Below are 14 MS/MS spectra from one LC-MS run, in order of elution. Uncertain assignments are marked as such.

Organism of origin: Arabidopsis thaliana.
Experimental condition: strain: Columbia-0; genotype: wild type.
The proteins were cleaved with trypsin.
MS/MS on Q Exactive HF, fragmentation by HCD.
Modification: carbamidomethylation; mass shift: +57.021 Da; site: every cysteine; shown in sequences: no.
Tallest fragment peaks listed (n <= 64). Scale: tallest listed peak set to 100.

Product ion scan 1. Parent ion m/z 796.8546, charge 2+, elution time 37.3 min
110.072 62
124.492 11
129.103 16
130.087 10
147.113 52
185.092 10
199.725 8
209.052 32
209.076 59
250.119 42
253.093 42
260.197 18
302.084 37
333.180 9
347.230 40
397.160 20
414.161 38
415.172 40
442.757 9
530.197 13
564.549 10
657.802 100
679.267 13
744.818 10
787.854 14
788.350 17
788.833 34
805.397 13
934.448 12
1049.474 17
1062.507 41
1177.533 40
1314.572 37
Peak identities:
y(1) 147.113
y(2) 260.197
y(3) 347.230
y(10) 1062.507
y(11) 1177.533
y(12)++ 657.802
b(3) 415.172
b(4) 530.197
y(1)-H2O 129.103
y(1)-NH3 130.087
b(3)-H2O 397.160
a(2) 250.119
HD internal 253.093
imm(H) 110.072
First choice: NYHDGDDSNNLSIK selected as M+1
Conf.: high
Alternatives: none in contention
Formula: C65H98N20O27 | Calculated mass: 1590.6910 Da

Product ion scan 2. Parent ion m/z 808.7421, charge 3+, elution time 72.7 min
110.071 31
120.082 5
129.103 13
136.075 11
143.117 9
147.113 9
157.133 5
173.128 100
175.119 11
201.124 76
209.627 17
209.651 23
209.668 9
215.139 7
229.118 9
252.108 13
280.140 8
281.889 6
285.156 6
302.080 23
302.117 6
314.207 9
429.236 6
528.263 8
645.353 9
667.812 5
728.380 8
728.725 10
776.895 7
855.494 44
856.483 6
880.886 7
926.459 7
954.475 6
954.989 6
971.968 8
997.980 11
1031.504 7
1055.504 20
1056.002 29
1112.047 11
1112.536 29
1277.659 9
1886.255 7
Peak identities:
y(1) 147.113
y(11) 1277.659
y(17)++ 954.475
y(19)++ 1055.504
y(20)++ 1112.047
b(2) 201.124
b(3) 314.207
b(4) 429.236
y(1)-H2O 129.103
a(2) 173.128
y(19)++ 13C 1056.002
First choice: SLLDSGETTEIITTDKNEETVK selected as M+1
Conf.: high
Alternatives: none in contention
Formula: C101H171N25O43 | Calculated mass: 2422.1963 Da

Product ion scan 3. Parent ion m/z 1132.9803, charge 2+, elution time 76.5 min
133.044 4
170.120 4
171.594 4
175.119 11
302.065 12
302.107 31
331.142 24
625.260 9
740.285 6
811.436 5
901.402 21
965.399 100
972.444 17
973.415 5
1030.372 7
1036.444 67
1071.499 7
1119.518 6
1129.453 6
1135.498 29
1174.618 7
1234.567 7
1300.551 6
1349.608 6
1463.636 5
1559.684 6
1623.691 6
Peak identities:
y(1) 175.119
y(5) 625.260
y(6) 740.285
y(8) 965.399
y(9) 1036.444
y(10) 1135.498
y(11) 1234.567
y(12) 1349.608
y(13) 1463.636
y(14) 1623.691
b(3) 331.142
b(8) 1030.372
b(9) 1129.453
y(8)-CH4SO 901.402
y(10)-CH4SO 1071.499
imm(C(cam)) 133.044
First choice: LGCYFCNDVVAPQDSM[Oxidation]TDR selected as M+1
Conf.: very high
Alternatives: none in contention
Formula: C93H142N26O34S3 | Calculated mass: 2262.9344 Da

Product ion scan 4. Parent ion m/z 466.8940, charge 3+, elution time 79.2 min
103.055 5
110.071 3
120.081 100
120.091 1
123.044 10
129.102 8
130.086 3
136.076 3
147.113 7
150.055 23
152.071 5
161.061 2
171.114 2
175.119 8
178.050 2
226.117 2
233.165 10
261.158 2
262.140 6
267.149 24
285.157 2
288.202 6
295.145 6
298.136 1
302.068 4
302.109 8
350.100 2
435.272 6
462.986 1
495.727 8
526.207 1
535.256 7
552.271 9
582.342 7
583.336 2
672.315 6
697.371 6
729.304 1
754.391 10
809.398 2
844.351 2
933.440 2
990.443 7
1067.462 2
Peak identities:
y(1) 147.113
y(2) 262.140
y(4) 535.256
y(5) 672.315
y(8) 990.443
y(8)++ 495.727
y(9)++ 552.271
b(2) 295.145
y(1)-H2O 129.102
y(1)-NH3 130.086
a(2) 267.149
LG internal 171.114
FL-CO internal 233.165
FL internal 261.158
LGN internal 285.157
HCID internal 526.207
imm(H) 110.071
imm(F) 120.081
First choice: FFLGNFHCIDK selected as M+1
Conf.: very high
Alternatives: none in contention
Formula: C66H92N16O16S | Calculated mass: 1396.6598 Da

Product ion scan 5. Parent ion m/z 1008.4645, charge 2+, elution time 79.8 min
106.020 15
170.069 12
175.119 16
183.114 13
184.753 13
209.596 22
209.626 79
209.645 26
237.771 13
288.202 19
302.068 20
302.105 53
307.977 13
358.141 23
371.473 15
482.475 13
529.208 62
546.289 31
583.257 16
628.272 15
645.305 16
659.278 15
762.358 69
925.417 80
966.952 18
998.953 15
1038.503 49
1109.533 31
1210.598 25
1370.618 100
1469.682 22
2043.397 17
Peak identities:
y(1) 175.119
y(2) 288.202
y(4) 546.289
y(6) 762.358
y(7) 925.417
y(8) 1038.503
y(9) 1109.533
y(10) 1210.598
y(11) 1370.618
y(12) 1469.682
b(6) 645.305
b(3)-NH3 358.141
b(5)-NH3 529.208
b(6)-NH3 628.272
p-H2O++ 998.953
First choice: QVM[Oxidation]NGVCTALYTDEELR selected as M+1
Conf.: very high
Alternatives: none in contention
Formula: C83H135N23O31S2 | Calculated mass: 2013.9136 Da

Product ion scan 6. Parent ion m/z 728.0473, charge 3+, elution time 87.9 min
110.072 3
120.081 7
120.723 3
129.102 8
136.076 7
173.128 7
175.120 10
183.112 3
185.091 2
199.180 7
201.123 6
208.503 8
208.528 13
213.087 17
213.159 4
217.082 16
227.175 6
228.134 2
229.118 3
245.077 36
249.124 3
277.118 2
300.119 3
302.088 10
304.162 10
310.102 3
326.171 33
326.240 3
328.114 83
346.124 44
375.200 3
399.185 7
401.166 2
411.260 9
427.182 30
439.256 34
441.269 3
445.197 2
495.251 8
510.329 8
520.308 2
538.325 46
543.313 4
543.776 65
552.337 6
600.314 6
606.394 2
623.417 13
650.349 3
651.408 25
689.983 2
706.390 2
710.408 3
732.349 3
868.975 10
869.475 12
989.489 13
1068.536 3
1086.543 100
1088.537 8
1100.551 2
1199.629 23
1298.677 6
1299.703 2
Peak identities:
y(1) 175.120
y(9) 989.489
y(9)++ 495.251
y(10) 1086.543
y(10)++ 543.776
y(11) 1199.629
y(11)++ 600.314
y(13)++ 706.390
y(16)++ 868.975
b(2) 245.077
b(3) 346.124
b(4) 445.197
y(10)-H2O 1068.536
b(3)-H2O 328.114
b(4)-H2O 427.182
a(2) 217.082
TV-CO internal 173.128
TV-H2O internal 183.112
PD-CO internal 185.091
LL-CO internal 199.180
TV internal 201.123
PD internal 213.087
LV internal 213.159
LL internal 227.175
DL internal 229.118
PDL internal 326.171
PDLL internal 439.256
DLLV internal 441.269
PDLLV internal 538.325
PDLLVL internal 651.408
imm(H) 110.072
y(16)++ 13C 869.475
First choice: DETVPDLLVLPPGSDLHAHR selected as M+1
Conf.: high
Alternatives: none in contention
Formula: C96H153N27O31 | Calculated mass: 2180.1226 Da

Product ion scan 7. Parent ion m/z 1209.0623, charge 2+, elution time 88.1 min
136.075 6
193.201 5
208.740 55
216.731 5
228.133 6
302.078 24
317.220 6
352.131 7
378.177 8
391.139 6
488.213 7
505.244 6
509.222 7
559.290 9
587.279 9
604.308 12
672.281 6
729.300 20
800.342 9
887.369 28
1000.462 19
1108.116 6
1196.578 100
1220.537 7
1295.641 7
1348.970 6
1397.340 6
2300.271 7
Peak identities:
y(3) 378.177
y(4) 509.222
y(5) 672.281
y(6) 729.300
y(7) 800.342
y(8) 887.369
y(9) 1000.462
y(11) 1196.578
y(12) 1295.641
b(3) 228.133
b(5) 505.244
b(6) 604.308
b(12) 1220.537
b(5)-NH3 488.213
b(6)-NH3 587.279
GYM internal 352.131
imm(Y) 136.075
First choice: AGVYNVDGDETVPVLSAGYMCAK selected as M+1
Conf.: very high
Alternatives: none in contention
Formula: C104H162N26O36S2 | Calculated mass: 2415.1086 Da

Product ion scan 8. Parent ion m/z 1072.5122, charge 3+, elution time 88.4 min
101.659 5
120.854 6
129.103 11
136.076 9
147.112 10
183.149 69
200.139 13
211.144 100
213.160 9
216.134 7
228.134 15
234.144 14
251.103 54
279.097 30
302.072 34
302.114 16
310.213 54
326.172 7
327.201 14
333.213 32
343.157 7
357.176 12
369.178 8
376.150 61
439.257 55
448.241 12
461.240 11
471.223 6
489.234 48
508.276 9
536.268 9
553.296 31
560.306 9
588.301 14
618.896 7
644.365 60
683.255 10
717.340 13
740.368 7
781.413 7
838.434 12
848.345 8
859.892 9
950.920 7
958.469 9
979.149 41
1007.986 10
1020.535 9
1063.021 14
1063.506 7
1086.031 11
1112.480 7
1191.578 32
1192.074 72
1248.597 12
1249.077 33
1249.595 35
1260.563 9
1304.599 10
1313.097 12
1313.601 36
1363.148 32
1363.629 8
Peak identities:
y(1) 147.112
y(2) 234.144
y(3) 333.213
y(4) 448.241
y(6) 644.365
y(18)++ 1007.986
y(20)++ 1086.031
y(22)++ 1192.074
y(23)++ 1249.077
y(24)++ 1313.601
y(25)++ 1363.148
b(2) 279.097
b(3) 376.150
b(4) 489.234
b(5) 588.301
b(6) 717.340
y(1)-H2O 129.103
y(2)-H2O 216.134
y(24)-H2O++ 1304.599
b(4)-H2O 471.223
a(2) 251.103
a(4) 461.240
a(5) 560.306
PL-CO internal 183.149
PL internal 211.144
LV internal 213.160
PLV internal 310.213
PDGV internal 369.178
PLVE internal 439.257
PLVEN internal 553.296
imm(Y) 136.076
First choice: DYPLVENPDGVLIADM[Oxidation]SSN[Deamidated]FCSKPVDVSK selected as M+2
Conf.: moderate
Alternatives: DYPLVEN[Deamidated]PDGVLIADM[Oxidation]SSNFCSKPVDVSK selected as M+2 [very low]; DYPLVENPDGVLIADM[Oxidation]SSNFCSKPVDVSK selected as M+3 [very low]
Protein: Phosphoserine aminotransferase 2, chloroplastic (PSAT2, Q9SHP0) | Organism: Arabidopsis thaliana

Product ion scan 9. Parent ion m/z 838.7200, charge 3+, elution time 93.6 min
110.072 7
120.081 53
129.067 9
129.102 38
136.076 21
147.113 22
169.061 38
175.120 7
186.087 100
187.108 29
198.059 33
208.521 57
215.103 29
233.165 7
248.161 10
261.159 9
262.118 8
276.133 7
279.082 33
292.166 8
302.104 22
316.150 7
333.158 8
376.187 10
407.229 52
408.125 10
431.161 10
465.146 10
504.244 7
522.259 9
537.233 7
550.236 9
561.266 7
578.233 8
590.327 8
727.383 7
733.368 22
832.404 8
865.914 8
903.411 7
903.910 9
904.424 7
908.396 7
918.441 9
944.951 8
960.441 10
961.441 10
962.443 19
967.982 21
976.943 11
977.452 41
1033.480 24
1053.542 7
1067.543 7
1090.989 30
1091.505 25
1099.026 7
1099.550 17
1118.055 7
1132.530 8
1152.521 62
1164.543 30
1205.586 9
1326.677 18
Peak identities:
y(1) 147.113
y(2) 248.161
y(4) 537.233
y(7) 908.396
y(9) 1152.521
y(14)++ 903.411
y(15)++ 976.943
y(16)++ 1033.480
y(17)++ 1090.989
y(18)++ 1164.543
b(2) 186.087
b(3) 333.158
b(5) 561.266
y(1)-H2O 129.102
y(18)-CH4SO++ 1132.530
b(2)-NH3 169.061
b(4)-NH3 431.161
FDL internal 376.187
QFDL internal 504.244
imm(F) 120.081
imm(Y) 136.076
y(14)++ 13C 903.910
y(15)++ 13C 977.452
First choice: GQFDLFQSM[Oxidation]YKPFLEECETK selected as M+1
Conf.: very high
Alternatives: none in contention
Formula: C113H165N25O36S2 | Calculated mass: 2512.1290 Da

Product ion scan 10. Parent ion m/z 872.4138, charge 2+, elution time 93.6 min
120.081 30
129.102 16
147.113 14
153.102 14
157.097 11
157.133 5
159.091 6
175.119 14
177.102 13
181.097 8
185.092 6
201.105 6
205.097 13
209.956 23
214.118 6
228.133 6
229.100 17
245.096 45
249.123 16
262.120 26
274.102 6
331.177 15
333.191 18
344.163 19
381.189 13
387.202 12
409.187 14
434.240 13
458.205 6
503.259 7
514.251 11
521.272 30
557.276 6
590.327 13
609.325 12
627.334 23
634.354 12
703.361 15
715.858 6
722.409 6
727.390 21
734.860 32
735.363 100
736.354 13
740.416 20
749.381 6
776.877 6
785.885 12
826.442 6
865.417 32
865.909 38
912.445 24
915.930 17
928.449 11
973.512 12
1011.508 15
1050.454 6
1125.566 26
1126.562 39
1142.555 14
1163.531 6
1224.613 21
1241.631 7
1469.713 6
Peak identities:
y(1) 147.113
y(2) 333.191
y(3) 434.240
y(4) 521.272
y(5) 634.354
y(6) 749.381
y(7) 912.445
y(8) 1011.508
y(9) 1125.566
y(10) 1224.613
y(12)++ 734.860
b(3) 274.102
y(1)-H2O 129.102
y(4)-H2O 503.259
y(13)-NH3++ 776.877
PM[Oxidation]V internal 344.163
PM[Oxidation]VN internal 458.205
PM[Oxidation]VNV internal 557.276
imm(W) 159.091
y(12)++ 13C 735.363
y(9) 13C 1126.562
First choice: GDTPM[Oxidation]VNVYDISTWK selected as M+2
Conf.: very high
Alternatives: none in contention
Formula: C77H116N18O26S | Calculated mass: 1740.8029 Da

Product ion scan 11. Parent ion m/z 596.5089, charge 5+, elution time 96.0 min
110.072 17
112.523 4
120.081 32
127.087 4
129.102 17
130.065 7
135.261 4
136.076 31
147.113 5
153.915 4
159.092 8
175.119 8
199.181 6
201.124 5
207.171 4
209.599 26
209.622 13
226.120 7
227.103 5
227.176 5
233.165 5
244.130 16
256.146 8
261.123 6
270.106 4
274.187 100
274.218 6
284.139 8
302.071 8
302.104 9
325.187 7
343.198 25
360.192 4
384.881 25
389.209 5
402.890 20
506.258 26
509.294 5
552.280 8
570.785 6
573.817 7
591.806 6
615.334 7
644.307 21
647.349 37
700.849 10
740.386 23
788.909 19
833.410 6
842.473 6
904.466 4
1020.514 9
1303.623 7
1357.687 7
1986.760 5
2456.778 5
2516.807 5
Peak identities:
y(1) 175.119
y(2) 274.187
y(3) 389.209
y(4) 552.280
y(8)++ 509.294
y(9)++ 573.817
y(10)++ 647.349
y(11)++ 740.386
y(12)++ 788.909
b(2) 244.130
b(3) 343.198
b(4) 506.258
b(10)++ 570.785
b(11)++ 644.307
b(12)++ 700.849
b(2)-H2O 226.120
b(2)-NH3 227.103
b(3)-H2O 325.187
b(14)-H2O++ 833.410
PW-CO internal 256.146
YP internal 261.123
PW internal 284.139
VYP internal 360.192
imm(H) 110.072
imm(F) 120.081
imm(Y) 136.076
imm(W) 159.092
First choice: DKVYPEGTHLM[Oxidation]IPWFERPVIYDVR selected as M+2
Conf.: very high
Alternatives: none in contention
Formula: C139H206N34O37S | Calculated mass: 2975.5004 Da | Protein: Prohibitin-1, mitochondrial (PHB1, O49460) | Organism: Arabidopsis thaliana

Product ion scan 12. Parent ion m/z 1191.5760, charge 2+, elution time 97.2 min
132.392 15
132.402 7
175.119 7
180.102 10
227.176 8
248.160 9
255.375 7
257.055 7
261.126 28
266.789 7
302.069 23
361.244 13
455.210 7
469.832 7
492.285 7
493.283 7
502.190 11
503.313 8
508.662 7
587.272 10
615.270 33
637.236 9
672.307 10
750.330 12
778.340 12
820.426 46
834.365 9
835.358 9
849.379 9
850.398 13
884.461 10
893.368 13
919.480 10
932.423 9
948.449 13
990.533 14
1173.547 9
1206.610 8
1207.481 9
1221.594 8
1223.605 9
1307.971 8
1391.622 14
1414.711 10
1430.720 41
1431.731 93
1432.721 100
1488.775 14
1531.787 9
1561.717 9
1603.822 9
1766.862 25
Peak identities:
y(2) 248.160
y(3) 361.244
y(5) 503.313
y(8) 820.426
y(9) 919.480
y(10) 990.533
y(14) 1431.731
y(15) 1488.775
y(16) 1603.822
y(17) 1766.862
b(4) 502.190
b(5) 615.270
b(6) 778.340
b(7) 893.368
b(10) 1207.481
b(12) 1391.622
b(14) 1561.717
y(14)-NH3 1414.711
a(5) 587.272
First choice: GFCHLYDGQEALAVGMEAAITK selected as M+1
Conf.: very high
Alternatives: none in contention
Formula: C104H161N27O33S2 | Calculated mass: 2380.1192 Da

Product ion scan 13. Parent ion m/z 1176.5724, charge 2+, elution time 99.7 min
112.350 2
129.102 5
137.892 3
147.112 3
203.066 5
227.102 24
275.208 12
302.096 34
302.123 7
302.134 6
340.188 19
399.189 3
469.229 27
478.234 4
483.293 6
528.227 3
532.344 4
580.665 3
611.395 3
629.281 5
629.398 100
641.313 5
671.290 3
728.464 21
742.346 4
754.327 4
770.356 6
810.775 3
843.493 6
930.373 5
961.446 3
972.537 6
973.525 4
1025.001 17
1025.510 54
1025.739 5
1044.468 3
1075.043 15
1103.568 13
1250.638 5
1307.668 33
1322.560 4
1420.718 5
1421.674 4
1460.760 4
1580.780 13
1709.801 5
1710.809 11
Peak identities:
y(1) 147.112
y(2) 275.208
y(5) 532.344
y(6) 629.398
y(7) 728.464
y(8) 843.493
y(9) 972.537
y(10) 1103.568
y(11) 1250.638
y(12) 1307.668
y(14) 1580.780
y(15) 1709.801
y(18)++ 1025.001
b(2) 203.066
b(3) 302.134
b(4) 399.189
b(5) 528.227
b(6) 641.313
b(7) 770.356
b(8) 930.373
y(1)-H2O 129.102
y(6)-H2O 611.395
PE internal 227.102
PEL internal 340.188
PELE internal 469.229
PGSLK internal 483.293
PELECL internal 742.346
y(18)++ 13C 1025.510
y(15) 13C 1710.809
First choice: SDVPELECLGFMEDVPGSLKK selected as M+2
Conf.: very high
Alternatives: none in contention
Formula: C102H164N24O35S2 | Calculated mass: 2349.1232 Da

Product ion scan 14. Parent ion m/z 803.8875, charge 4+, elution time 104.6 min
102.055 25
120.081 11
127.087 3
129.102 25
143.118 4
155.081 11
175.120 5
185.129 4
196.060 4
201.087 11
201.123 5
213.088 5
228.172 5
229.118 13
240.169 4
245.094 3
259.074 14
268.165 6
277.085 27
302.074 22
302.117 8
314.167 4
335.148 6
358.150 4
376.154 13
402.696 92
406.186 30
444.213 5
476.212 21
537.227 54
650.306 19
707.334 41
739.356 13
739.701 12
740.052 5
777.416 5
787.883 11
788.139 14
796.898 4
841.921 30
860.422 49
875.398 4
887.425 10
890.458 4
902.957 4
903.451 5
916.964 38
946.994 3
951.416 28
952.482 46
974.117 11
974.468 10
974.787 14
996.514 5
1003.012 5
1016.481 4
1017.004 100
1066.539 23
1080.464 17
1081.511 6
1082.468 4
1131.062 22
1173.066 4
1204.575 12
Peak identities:
y(1) 175.120
y(2) 335.148
y(3) 406.186
y(4) 537.227
y(5) 650.306
y(6) 707.334
y(7)++ 402.696
y(8) 951.416
y(8)++ 476.212
y(9) 1080.464
b(2) 228.172
b(8) 875.398
b(13)++ 739.356
b(15)++ 860.422
b(16)++ 916.964
b(17)++ 952.482
b(18)++ 1017.004
b(19)++ 1066.539
b(20)++ 1131.062
b(21)++ 1204.575
y(8)-CH4SO 887.425
y(8)-CH4SO++ 444.213
PG-CO internal 127.087
PG internal 155.081
LA internal 185.129
AE internal 201.087
EV-CO internal 201.123
EV internal 229.118
M[Oxidation]P internal 245.094
EM[Oxidation]-H2O internal 259.074
PGL internal 268.165
EM[Oxidation] internal 277.085
M[Oxidation]PG internal 302.117
VEM[Oxidation] internal 376.154
imm(E) 102.055
imm(F) 120.081
First choice: VKDMSQADFGRLELELAEVEM[Oxidation]PGLMACR selected as M+1
Conf.: very high
Alternatives: none in contention
Formula: C135H223N37O45S4 | Calculated mass: 3210.5182 Da